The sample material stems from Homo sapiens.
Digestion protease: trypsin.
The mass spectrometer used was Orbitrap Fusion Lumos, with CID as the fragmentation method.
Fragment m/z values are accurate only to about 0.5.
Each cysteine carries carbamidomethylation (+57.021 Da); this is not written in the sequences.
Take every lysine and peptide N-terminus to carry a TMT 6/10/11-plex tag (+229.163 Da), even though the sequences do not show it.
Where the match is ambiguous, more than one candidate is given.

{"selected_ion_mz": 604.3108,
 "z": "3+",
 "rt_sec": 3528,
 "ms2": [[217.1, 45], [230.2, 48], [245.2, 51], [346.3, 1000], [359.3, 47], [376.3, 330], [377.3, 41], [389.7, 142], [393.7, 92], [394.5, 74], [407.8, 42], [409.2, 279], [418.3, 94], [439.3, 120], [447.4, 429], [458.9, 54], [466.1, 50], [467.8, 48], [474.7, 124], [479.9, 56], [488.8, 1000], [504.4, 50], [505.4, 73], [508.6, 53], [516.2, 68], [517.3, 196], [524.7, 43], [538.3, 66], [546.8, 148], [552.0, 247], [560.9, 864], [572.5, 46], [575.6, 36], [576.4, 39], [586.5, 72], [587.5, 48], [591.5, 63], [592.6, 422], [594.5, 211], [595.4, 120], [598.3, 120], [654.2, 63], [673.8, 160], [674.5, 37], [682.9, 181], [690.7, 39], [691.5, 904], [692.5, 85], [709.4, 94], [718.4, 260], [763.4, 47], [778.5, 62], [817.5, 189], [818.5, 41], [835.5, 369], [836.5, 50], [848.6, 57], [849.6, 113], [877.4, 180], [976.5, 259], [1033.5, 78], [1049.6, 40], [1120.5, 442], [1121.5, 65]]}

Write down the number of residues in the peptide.
Residues: 13.

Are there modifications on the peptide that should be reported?
No, nothing to report.

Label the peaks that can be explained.
b7 2+: 488.8
y4 2+: 346.3
y4: 691.5
b9 2+: 560.9
b9: 1120.5
y2: 447.4
y6: 835.5
y1: 376.3
b12 2+: 718.4
b7: 976.5
b9-H2O 2+: 552.0
y3: 594.5
b8 2+: 517.3
y6-H2O: 817.5
b11 2+: 682.9
b6: 877.4
b11-H2O 2+: 673.8
y5 2+: 389.7
b6 2+: 439.3
precursor-H2O 3+: 598.3
y6 2+: 418.3
b12-H2O 2+: 709.4
y4 13C: 692.5
b8: 1033.5
b9 13C: 1121.5
y5: 778.5
b7-H2O 2+: 479.9
y7-H2O 2+: 458.9
y6 13C: 836.5
y7 2+: 467.8
y1-NH3: 359.3
b5: 763.4
y1 13C: 377.3
y3-H2O: 576.4

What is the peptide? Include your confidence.
DGNSCNVGSPFAK (99%)

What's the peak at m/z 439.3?
The signal at m/z 439.3 corresponds to b6 2+, namely the first 6 residues (DGNSCN), charge 2+.